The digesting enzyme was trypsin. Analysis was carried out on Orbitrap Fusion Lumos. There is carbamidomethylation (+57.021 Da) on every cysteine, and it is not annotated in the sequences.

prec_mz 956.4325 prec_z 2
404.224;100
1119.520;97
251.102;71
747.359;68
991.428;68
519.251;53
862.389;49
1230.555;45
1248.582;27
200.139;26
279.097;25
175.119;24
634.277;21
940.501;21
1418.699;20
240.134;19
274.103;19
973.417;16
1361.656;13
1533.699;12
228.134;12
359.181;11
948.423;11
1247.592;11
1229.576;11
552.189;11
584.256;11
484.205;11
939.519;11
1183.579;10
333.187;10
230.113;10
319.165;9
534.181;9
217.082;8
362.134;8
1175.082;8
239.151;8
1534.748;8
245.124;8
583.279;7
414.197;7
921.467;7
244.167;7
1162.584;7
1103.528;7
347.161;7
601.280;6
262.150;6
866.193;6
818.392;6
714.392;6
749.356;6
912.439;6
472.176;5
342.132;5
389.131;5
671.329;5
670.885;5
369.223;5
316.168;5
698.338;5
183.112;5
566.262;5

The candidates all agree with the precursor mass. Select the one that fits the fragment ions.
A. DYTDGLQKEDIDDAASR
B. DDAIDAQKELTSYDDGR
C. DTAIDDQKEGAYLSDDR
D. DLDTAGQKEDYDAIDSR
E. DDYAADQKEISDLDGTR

Answer A: DYTDGLQKEDIDDAASR. The b and y ions that match come to 13 for A, 4 for B, 2 for C, 2 for D and 2 for E.

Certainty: very high, 99%
Marked peaks:
404.224 y4
1119.520 y10
251.102 a2
747.359 y7
991.428 y9
519.251 y5
862.389 y8
1230.555 y11-NH3
279.097 b2
175.119 y1
634.277 y6
274.103 internal TDG
973.417 y9-H2O
1247.592 y11
1229.576 y11-H2O
552.189 b5
333.187 y3
230.113 internal AAS
534.181 b5-H2O
217.082 internal TD
362.134 b3-H2O
245.124 y2-NH3
414.197 internal DGLQ
262.150 y2